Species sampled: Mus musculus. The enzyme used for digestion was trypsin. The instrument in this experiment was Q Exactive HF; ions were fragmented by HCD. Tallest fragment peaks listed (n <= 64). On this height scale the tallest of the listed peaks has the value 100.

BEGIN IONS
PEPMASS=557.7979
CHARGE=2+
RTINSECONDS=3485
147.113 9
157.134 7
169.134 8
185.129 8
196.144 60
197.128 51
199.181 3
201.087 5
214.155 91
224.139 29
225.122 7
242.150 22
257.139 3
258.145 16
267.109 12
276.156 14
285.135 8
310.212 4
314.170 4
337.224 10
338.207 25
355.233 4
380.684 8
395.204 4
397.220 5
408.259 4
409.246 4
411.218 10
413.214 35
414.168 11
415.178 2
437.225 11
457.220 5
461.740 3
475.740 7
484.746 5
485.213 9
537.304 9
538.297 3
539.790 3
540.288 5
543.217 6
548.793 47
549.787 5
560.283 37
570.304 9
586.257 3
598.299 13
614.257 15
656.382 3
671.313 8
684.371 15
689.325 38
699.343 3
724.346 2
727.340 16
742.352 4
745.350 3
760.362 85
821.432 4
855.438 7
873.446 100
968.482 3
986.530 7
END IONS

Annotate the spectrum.
873.446,y7
214.155,a2
760.362,y6
548.793,p-H2O 2+
689.325,y5
560.283,y4
413.214,y3
224.139,b2-H2O
338.207,b3-NH3
242.150,b2
258.145,y2-H2O
684.371,b6-H2O
276.156,y2
267.109,internal-HE
437.225,y7 2+
411.218,b7-H2O 2+
337.224,b3-H2O
537.304,b5-H2O
147.113,y1
485.213,internal-AEFH
671.313,y5-H2O
285.135,internal-FH
185.129,internal-LA
380.684,y6 2+
225.122,b2-NH3
157.134,internal-LA-CO
475.740,b8-H2O 2+
986.530,y8
855.438,y7-H2O
543.217,internal-EFHE
484.746,b8 2+
201.087,internal-AE
742.352,y6-H2O
408.259,b4-H2O
355.233,b3
821.432,b7-H2O
409.246,b4-NH3
314.170,internal-LAE
395.204,y3-H2O
968.482,b8
257.139,internal-FH-CO

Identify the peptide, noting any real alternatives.
QILAEFHEK
Certainty: 99%

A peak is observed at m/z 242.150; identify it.
At m/z 242.150: b2, corresponding to the first 2 residues (QI), charge 1+.